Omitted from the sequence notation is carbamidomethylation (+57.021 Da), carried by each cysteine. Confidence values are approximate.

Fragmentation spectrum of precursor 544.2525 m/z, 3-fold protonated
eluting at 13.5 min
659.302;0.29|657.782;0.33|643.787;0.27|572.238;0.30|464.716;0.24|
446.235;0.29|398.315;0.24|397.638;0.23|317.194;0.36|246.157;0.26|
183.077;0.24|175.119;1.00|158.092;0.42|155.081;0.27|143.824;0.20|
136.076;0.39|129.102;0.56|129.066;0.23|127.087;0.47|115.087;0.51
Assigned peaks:
- y1, 175.119
- y2, 246.157
- y3, 317.194
- y4, 446.235
- y11++, 659.302
- b4, 572.238
- b7++, 464.716
- b10++, 657.782
- y1-NH3, 158.092
Candidates, best first: {"(fo)-EREEAEREQEAAR": 0.85}
Modifications: formylation on the N-terminus; Molecular formula: C63H103N23O28; Calculated monoisotopic mass: 1629.7343 Da; Measured neutral mass: 1629.736 Da

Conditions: Protein digestion was performed with trypsin. Which fragmentation method? HCD.